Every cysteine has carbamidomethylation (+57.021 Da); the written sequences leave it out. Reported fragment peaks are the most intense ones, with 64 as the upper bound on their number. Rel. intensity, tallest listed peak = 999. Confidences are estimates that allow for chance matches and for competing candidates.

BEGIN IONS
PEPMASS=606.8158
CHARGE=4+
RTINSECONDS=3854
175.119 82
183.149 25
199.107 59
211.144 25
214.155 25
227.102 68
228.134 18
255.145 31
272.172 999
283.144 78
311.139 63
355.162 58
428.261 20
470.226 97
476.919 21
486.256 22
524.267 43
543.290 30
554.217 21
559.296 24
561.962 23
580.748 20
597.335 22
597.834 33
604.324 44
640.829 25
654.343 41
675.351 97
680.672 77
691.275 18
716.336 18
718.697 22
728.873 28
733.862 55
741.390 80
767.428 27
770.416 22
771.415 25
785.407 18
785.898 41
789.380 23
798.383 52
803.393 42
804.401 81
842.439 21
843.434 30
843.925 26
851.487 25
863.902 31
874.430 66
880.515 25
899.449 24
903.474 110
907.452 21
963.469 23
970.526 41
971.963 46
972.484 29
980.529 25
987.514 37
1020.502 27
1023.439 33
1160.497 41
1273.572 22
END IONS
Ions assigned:
  175.119 y1
  272.172 y2
  543.290 y5
  741.390 y7
  716.336 y13^2
  211.144 b2
  654.343 b6
  767.428 b7
  880.515 b8
  785.407 b14^2
  842.439 b15^2
  561.962 b15^3
  255.145 y2-17
  183.149 a2
  199.107 internal PT
  227.102 internal PE
  355.162 internal PEQ
  470.226 internal PTGVD
Suggested sequence: IPEQSVLLLHACAHNPTGVDPR (90%)
Molecular formula: C105H170N32O32S; Calculated mass: 2423.2380 Da; Precursor mass error: -1.6 ppm; Matched intensity: 50%; Bond coverage: 10 of 21; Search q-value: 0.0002; Protein: Aspartate aminotransferase, mitochondrial (GOT2, P00505); Organism: Homo sapiens

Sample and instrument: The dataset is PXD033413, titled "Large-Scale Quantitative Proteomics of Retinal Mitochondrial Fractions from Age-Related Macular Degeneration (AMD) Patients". Material from Homo sapiens was analysed. Sample conditions: material: retinal pigment epithelium, organelle-enriched fraction; clinical group: early AMD (Minnesota Grading System stage 2). Enzymatic digestion was performed using trypsin. Instrument for these spectra: Orbitrap Fusion Lumos.